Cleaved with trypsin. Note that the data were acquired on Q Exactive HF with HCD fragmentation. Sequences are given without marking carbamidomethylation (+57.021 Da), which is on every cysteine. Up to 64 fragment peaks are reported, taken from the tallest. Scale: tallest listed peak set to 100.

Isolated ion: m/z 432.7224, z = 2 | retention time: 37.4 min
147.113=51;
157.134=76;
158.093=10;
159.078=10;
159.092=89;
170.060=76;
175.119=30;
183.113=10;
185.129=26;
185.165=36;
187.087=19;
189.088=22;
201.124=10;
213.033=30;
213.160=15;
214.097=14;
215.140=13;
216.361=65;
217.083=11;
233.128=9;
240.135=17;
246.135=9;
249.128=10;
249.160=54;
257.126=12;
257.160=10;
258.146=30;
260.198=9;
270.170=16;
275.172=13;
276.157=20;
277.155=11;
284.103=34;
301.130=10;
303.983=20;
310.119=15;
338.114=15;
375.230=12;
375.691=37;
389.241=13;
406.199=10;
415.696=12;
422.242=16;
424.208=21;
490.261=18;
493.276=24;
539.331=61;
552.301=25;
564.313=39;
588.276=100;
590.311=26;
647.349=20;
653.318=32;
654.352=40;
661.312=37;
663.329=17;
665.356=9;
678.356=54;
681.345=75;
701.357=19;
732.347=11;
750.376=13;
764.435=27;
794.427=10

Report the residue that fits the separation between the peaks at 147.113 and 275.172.
Here the gap is 128.059, a match for glutamine (Q) with its residue mass of 128.059.

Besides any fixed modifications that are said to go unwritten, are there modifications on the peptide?
Negative.

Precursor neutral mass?
It is 863.430 Da, since (m/z − 1.00728) × 2 gives that value.

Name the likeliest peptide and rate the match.
WNAAFQK
Estimated confidence: near certain, 99%
Next best: -

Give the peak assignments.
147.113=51 y1;
157.134=76 n/a;
158.093=10 n/a;
159.078=10 n/a;
159.092=89 imm. W;
170.060=76 n/a;
175.119=30 n/a;
183.113=10 n/a;
185.129=26 n/a;
185.165=36 n/a;
187.087=19 n/a;
189.088=22 n/a;
201.124=10 n/a;
213.033=30 n/a;
213.160=15 n/a;
214.097=14 n/a;
215.140=13 n/a;
216.361=65 n/a;
217.083=11 n/a;
233.128=9 n/a;
240.135=17 n/a;
246.135=9 n/a;
249.128=10 n/a;
249.160=54 n/a;
257.126=12 internal-NAA;
257.160=10 y2-18;
258.146=30 y2-17;
260.198=9 n/a;
270.170=16 n/a;
275.172=13 y2;
276.157=20 n/a;
277.155=11 n/a;
284.103=34 b2-17;
301.130=10 b2;
303.983=20 n/a;
310.119=15 n/a;
338.114=15 n/a;
375.230=12 n/a;
375.691=37 n/a;
389.241=13 n/a;
406.199=10 n/a;
415.696=12 n/a;
422.242=16 y3;
424.208=21 p-17^2;
490.261=18 n/a;
493.276=24 y4;
539.331=61 n/a;
552.301=25 n/a;
564.313=39 y5;
588.276=100 n/a;
590.311=26 n/a;
647.349=20 n/a;
653.318=32 n/a;
654.352=40 n/a;
661.312=37 n/a;
663.329=17 n/a;
665.356=9 n/a;
678.356=54 y6;
681.345=75 n/a;
701.357=19 n/a;
732.347=11 n/a;
750.376=13 n/a;
764.435=27 n/a;
794.427=10 n/a

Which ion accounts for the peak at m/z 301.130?
The ion b2 accounts for m/z 301.130: the first 2 residues (WN), charge 1+.